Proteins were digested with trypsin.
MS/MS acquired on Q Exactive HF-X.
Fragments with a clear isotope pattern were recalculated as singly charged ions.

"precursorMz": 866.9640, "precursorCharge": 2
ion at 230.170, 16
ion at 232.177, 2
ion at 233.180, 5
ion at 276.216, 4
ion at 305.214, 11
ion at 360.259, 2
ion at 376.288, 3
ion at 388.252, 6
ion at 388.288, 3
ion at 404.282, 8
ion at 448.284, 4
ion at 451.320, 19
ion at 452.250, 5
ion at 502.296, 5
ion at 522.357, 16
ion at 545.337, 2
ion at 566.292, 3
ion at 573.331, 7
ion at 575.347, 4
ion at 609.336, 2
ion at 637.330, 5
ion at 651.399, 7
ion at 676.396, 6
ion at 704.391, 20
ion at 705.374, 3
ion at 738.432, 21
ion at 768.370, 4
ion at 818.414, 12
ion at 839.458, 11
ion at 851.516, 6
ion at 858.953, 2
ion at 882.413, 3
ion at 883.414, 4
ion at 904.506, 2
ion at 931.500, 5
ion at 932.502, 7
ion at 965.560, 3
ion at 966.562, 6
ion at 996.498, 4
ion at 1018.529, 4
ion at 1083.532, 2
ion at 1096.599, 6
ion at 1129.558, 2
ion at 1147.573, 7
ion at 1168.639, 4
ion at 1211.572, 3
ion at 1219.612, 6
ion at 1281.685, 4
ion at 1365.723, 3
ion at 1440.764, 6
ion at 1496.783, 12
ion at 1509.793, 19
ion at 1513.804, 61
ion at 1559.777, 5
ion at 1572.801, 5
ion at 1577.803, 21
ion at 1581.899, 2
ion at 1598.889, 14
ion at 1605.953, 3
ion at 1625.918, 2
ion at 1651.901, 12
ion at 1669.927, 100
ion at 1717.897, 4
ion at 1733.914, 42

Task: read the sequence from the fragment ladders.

The neutral mass calculated from the precursor m/z 866.9640 and charge 2+ is 1731.913 Da.

Here is the y series, read from the C-terminus and starting from water plus a proton (19.018):
y1 451.320: +432.302 = K(+304.21)
y2 522.357: +71.037 = A
y3 651.399: +129.042 = E
y4 738.432: +87.033 = S
y5 851.516: +113.084 = L/I
y6 965.560: +114.044 = N
y7 1096.599: +131.039 = M
y9 1281.685: +185.086 = a gap that fits A + N, or G + Q (order open)
From the final y ion to the whole peptide (MH+): 451.24 = M(+15.99) with the terminal +304.21

The b series is read from the N-terminus and starts from a proton (1.007):
b1 452.250: +451.243 = M(+15.99) with the terminal +304.21
b2 566.292: +114.042 = N
b3 637.330: +71.038 = A
b4 768.370: +131.040 = M
b5 882.413: +114.043 = N
b? 1211.572: +329.159 = unidentified residues
Delta mass, final b ion to full peptide (MH+ minus water): 503.34 = a gap that fits A + K(+304.21) (order open)

Match = (tmtpro)-M(ox)NAMNISEAK(tmtpro), mass (calc.) = 1731.914 Da. The masses do not tell L from I, so that choice is not read from the ladders.

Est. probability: 0.99
Assigned peaks:
305.21 → intact tag
451.32 → y(1)
452.25 → b(1)
502.30 → b(2)-CH4SO
522.36 → y(2)
566.29 → b(2)
573.33 → b(3)-CH4SO
609.34 → a(3)
637.33 → b(3)
651.40 → y(3)
738.43 → y(4)
768.37 → b(4)
818.41 → b(5)-CH4SO
851.52 → y(5)
882.41 → b(5)
931.50 → b(6)-CH4SO
965.56 → y(6)
1018.53 → b(7)-CH4SO
1096.60 → y(7)
1147.57 → b(8)-CH4SO
1211.57 → b(8)
1281.69 → y(9)